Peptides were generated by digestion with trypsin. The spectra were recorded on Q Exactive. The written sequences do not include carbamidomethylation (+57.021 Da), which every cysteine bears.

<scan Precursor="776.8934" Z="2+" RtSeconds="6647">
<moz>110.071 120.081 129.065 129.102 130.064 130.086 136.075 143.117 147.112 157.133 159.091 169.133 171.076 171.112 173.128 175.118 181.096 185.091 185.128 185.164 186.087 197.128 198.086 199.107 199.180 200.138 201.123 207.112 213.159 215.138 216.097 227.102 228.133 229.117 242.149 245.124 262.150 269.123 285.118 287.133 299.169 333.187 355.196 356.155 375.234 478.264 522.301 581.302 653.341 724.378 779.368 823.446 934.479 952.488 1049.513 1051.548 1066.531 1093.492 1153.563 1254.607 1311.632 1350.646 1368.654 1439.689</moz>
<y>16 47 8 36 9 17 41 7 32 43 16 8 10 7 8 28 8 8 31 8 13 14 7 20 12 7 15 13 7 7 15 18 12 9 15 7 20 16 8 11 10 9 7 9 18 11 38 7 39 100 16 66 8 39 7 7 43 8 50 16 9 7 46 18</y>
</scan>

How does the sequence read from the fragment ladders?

The precursor has m/z 776.8934 and charge 2+, which gives a neutral mass of 1551.772 Da.

y series from the C-terminal end, starting value H2O + H+ (19.018):
y1 175.118: +156.100 = R
y2 262.150: +87.032 = S
y3 375.234: +113.084 = L/I
y4 522.301: +147.067 = F
y5 653.341: +131.040 = M
y6 724.378: +71.037 = A
y7 823.446: +99.068 = V
y8 952.488: +129.042 = E
y9 1066.531: +114.043 = N
y10 1153.563: +87.032 = S
y11 1254.607: +101.044 = T
y12 1311.632: +57.025 = G
y13 1368.654: +57.022 = G
y14 1439.689: +71.035 = A
Interval from the last y ion to the full peptide (MH+): 113.09 = L/I

For the b series, read from the N-terminus and start from a proton (1.007):
b2 185.128: +184.121 = maybe A + L/I; order not shown
b3 242.149: +57.021 = G
b4 299.169: +57.020 = G

Sequence matched: IAGGTSNEVAMFLSR (theoretical mass 1551.772 Da). These steps cannot tell L from I.

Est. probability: 99%
Fragment annotation: {"120.081": "imm F", "129.065": "AG internal", "143.117": "VA-28 internal", "157.133": "a2", "171.112": "VA internal", "173.128": "LS-28 internal", "175.118": "y1", "185.128": "b2", "186.087": "AGG internal", "198.086": "GGT-18 internal", "201.123": "LS internal", "216.097": "GGT internal", "229.117": "EV internal", "242.149": "b3", "245.124": "y2-17", "262.150": "y2", "287.133": "AGGT internal", "299.169": "b4", "375.234": "y3", "522.301": "y4", "653.341": "y5", "724.378": "y6", "823.446": "y7", "934.479": "y8-18", "952.488": "y8", "1049.513": "y9-17", "1066.531": "y9", "1153.563": "y10", "1254.607": "y11", "1311.632": "y12", "1350.646": "y13-18", "1368.654": "y13", "1439.689": "y14"}